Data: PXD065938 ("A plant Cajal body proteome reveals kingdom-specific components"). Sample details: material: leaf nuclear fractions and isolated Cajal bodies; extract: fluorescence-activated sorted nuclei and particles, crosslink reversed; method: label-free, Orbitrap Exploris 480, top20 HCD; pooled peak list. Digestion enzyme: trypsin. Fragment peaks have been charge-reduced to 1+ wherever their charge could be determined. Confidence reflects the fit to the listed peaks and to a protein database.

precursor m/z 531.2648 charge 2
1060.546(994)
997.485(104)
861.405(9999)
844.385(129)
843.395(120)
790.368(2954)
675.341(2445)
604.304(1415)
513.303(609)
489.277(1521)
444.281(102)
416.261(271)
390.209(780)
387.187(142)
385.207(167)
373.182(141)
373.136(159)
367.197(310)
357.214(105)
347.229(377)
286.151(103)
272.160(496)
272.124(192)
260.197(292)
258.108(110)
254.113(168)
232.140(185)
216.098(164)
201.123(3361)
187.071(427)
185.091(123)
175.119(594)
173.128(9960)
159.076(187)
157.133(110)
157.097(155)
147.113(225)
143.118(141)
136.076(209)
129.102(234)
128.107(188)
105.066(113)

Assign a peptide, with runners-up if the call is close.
{"SIADADVSQR": "99%"}

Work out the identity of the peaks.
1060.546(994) ?
997.485(104) ?
861.405(9999) y8
844.385(129) y8-NH3
843.395(120) y8-H2O
790.368(2954) y7
675.341(2445) y6
604.304(1415) y5
513.303(609) ?
489.277(1521) y4
444.281(102) ?
416.261(271) ?
390.209(780) y3
387.187(142) b4
385.207(167) ?
373.182(141) y3-NH3
373.136(159) ADAD internal
367.197(310) ?
357.214(105) ?
347.229(377) ?
286.151(103) y2-NH3
272.160(496) b3
272.124(192) ?
260.197(292) ?
258.108(110) ADA internal
254.113(168) ?
232.140(185) ?
216.098(164) SQ internal
201.123(3361) b2
187.071(427) AD internal
185.091(123) ?
175.119(594) y1
173.128(9960) a2
159.076(187) AD-CO internal
157.133(110) ?
157.097(155) ?
147.113(225) ?
143.118(141) ?
136.076(209) ?
129.102(234) ?
128.107(188) ?
105.066(113) ?

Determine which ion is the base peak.
The peak at m/z 861.405 is assigned to y8, which represents the last 8 residues (ADADVSQR), charge 1+.

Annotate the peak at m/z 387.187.
Peak m/z 387.187 -> b4: the first 4 residues (SIAD), charge 1+.

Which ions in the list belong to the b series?
b2, b3 and b4.